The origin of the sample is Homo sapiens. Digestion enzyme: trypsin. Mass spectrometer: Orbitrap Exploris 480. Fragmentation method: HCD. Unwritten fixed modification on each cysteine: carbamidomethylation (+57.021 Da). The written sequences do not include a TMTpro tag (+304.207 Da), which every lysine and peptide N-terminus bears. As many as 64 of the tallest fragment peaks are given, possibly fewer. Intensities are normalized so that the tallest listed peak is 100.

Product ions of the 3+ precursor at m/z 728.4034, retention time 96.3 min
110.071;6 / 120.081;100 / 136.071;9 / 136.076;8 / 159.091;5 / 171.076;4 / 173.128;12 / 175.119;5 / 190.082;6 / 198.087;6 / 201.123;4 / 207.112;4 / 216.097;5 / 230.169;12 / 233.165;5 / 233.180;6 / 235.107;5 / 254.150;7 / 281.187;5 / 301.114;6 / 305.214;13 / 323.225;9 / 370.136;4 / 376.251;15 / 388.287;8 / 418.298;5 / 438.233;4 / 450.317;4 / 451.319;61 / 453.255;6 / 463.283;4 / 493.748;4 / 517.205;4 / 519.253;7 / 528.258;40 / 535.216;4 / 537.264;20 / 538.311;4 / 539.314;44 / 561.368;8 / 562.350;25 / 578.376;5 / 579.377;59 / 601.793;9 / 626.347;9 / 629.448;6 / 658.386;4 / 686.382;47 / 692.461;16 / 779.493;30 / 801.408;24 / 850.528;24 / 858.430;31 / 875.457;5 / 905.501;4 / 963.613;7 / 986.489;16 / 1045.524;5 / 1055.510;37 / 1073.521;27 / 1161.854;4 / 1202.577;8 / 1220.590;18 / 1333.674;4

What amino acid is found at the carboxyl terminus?
Lysine, i.e. K.

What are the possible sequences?
1. AYFN[Deamidated]GQSFIASIQK [confident, 99%]

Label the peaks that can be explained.
120.08 (imm. F) | 136.08 (imm. Y) | 173.13 (internal SI-CO) | 198.09 (internal QS-H2O) | 201.12 (internal SI) | 207.11 (internal SF-CO) | 216.10 (internal QS) | 235.11 (internal SF) | 301.11 (internal N[Deamidated]GQ) | 305.21 (whole tag) | 376.25 (b(1)) | 451.32 (y(1)) | 539.31 (b(2)) | 561.37 (y(2)-H2O) | 562.35 (y(2)-NH3) | 579.38 (y(2)) | 658.39 (a(3)) | 686.38 (b(3)) | 692.46 (y(3)) | 779.49 (y(4)) | 801.41 (b(4)) | 850.53 (y(5)) | 858.43 (b(5)) | 963.61 (y(6)) | 986.49 (b(6)) | 1045.52 (a(7)) | 1055.51 (b(7)-H2O) | 1073.52 (b(7)) | 1202.58 (b(8)-H2O) | 1220.59 (b(8)) | 1333.67 (b(9))

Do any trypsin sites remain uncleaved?
None.

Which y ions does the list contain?
y1, y2, y3, y4, y5 and y6.

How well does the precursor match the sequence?
m/z (calc) = 728.4046; error = -1.6 ppm.